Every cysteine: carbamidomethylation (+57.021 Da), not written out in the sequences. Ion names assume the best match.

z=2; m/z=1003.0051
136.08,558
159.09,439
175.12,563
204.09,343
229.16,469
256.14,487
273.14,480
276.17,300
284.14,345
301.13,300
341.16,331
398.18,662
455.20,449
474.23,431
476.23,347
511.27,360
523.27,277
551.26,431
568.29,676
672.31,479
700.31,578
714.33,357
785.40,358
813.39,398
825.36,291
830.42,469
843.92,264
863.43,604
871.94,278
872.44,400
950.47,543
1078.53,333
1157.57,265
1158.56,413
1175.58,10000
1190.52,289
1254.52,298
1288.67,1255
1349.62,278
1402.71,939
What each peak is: y1 +R at 175.12; y2 +T at 276.17; y8 at 950.47; y9 +Q at 1078.53; y10 +P at 1175.58; y11 +L at 1288.67; y12 +N at 1402.71; y15^2 +GPW at 871.94; b7 at 830.42; y10-18 at 1157.57; y10-17 at 1158.56; b6-17 at 700.31; b7-17 at 813.39; int PW-28 at 256.14; int WN-28 at 273.14; int PW at 284.14; int WN at 301.13; int GPW at 341.16; int PWN at 398.18; int GPWN at 455.20; int PWNL at 511.27; imm. Y at 136.08; imm. W at 159.09; y15^2+i at 872.44
Proposed peptide: VYGPWNLPQSSYSHLTR
Conf.: 99%
Mods: none; Error: +5.1 ppm; Intensity explained: 77%; Bonds covered: 8 of 16; Protein: Extracellular matrix protein 1 (ECM1, Q16610); Taxon: Homo sapiens; Residues whose order the peaks leave open: V1-Y2, G3-W5, S10-L15

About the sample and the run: Derived from Homo sapiens. Spectra were acquired by HCD fragmentation.